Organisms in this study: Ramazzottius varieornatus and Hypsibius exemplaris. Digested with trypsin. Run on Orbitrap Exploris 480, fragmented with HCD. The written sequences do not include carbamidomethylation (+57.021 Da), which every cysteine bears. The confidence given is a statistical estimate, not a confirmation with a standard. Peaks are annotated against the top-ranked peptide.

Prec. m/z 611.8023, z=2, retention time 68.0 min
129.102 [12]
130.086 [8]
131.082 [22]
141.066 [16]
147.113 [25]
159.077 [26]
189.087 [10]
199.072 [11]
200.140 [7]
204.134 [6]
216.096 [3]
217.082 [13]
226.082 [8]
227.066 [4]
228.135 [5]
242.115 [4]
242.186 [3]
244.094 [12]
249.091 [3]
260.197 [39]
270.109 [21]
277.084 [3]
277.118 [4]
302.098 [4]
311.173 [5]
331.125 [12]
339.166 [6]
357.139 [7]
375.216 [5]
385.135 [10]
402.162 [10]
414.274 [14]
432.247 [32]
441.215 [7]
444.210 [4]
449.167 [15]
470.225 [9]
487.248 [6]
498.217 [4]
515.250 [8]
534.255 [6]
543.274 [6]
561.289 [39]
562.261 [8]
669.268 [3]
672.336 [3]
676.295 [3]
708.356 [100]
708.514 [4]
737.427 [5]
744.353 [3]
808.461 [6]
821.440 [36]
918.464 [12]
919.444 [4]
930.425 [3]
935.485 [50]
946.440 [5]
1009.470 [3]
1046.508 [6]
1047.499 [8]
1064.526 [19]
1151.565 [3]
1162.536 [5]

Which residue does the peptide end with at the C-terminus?
K, lysine.

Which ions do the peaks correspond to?
147.113 is y1+ +K, 260.197 is y2+ +I, 432.247 is y4+ +GD, 561.289 is y5+ +E, 708.356 is y6+ +F, 821.440 is y7+ +L, 935.485 is y8+ +N, 1064.526 is y9+ +E, 1151.565 is y10+ +S, 159.077 is b2+ +AS, 402.162 is b4+ +EN, 515.250 is b5+ +L, 129.102 is y1-H2O+, 130.086 is y1-NH3+, 242.186 is y2-H2O+, 543.274 is y5-H2O+, 918.464 is y8-NH3+, 1046.508 is y9-H2O+, 1047.499 is y9-NH3+, 141.066 is b2-H2O+, 270.109 is b3-H2O+, 385.135 is b4-NH3+, 498.217 is b5-NH3+, 131.082 is a2+, 487.248 is a5+, 189.087 is SE-CO internal, 199.072 is SE-H2O internal, 200.140 is NL-CO internal, 216.096 is EN-CO internal, 217.082 is SE internal, 226.082 is EN-H2O internal, 228.135 is NL internal, 244.094 is EN internal, 277.118 is FE internal, 302.098 is EGD internal, 331.125 is SEN internal, 444.210 is SENL internal, 449.167 is FEGD internal

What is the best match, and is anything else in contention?
ASENLFEGDIK (0.99)

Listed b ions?
b2, b4 and b5.

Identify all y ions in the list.
y1, y2, y4, y5, y6, y7, y8, y9 and y10.